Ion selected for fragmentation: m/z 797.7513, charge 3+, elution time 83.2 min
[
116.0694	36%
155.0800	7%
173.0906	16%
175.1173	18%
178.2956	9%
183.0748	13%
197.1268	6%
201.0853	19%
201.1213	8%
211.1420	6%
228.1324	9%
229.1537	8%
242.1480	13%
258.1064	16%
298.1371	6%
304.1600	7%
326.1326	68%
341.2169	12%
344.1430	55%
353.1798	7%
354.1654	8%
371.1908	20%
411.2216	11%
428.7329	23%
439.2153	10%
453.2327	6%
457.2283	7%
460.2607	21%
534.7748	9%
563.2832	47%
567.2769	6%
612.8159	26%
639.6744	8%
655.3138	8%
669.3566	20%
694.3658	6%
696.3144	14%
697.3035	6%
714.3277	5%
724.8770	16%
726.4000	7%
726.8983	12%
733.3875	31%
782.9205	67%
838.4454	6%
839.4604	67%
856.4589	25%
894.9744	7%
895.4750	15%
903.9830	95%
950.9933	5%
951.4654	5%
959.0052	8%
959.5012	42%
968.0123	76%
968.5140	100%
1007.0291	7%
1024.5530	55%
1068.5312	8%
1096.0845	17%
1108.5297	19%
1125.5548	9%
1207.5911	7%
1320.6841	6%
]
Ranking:
1. EAE[+14.0157]LQEIVQLVGPDALPDRER 0.90
Matched intensity: 89%
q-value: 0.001
Source protein: A-type ATP synthase subunit A (atpA, Q6LYE7)
Organism: Methanococcus maripaludis
Precursor neutral mass: 2390.232 Da
Residues the ladder does not order: E1-A2, P13-D14, A15-D18
Annotated peaks: {"y17^2+ isotope": 968.5140, "y16^2+": 903.9830, "y17^2+": 968.0123, "b3-H2O": 326.1326, "y15^2+": 839.4604, "y14^2+": 782.9205, "b3": 344.1430, "y18^2+": 1024.5530, "y10^2+": 563.2832, "y17-NH3^2+": 959.5012, "y13^2+": 733.3875, "y11^2+": 612.8159, "y7": 856.4589, "y7^2+": 428.7329, "y3": 460.2607, "internal-LQE": 371.1908, "y12^2+": 669.3566, "y10-NH3": 1108.5297, "b2": 201.0853, "y1": 175.1173, "y19^2+": 1096.0845, "internal-QE": 258.1064, "y13-NH3^2+": 724.8770, "a2": 173.0906, "y16-NH3^2+": 895.4750, "b6-H2O": 696.3144, "internal-LQ": 242.1480, "b2-H2O": 183.0748, "internal-IVQ": 341.2169, "b4-H2O": 439.2153, "y10": 1125.5548, "internal-VQ": 228.1324, "y9^2+": 534.7748, "y17-H2O^2+": 959.0052, "y5-NH3": 655.3138, "y9": 1068.5312, "b4": 457.2283, "y16-H2O^2+": 894.9744, "internal-LQE-H2O": 353.1798, "internal-GP": 155.0800, "y11-NH3": 1207.5911, "y2": 304.1600, "b5-H2O": 567.2769, "internal-LP": 211.1420, "y7-H2O": 838.4454, "y12-NH3": 1320.6841, "b6-NH3": 697.3035, "b6": 714.3277}

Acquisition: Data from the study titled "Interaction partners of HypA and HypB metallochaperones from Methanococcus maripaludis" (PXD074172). In terms of species, the sample is from Methanococcus maripaludis. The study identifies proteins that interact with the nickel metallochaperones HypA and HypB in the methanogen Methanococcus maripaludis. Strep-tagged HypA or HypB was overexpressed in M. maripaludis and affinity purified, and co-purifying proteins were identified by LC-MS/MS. The sample: material: Strep-Tactin affinity-purified protein complexes. The digest was prepared with trypsin. Data were collected on Orbitrap Fusion Lumos.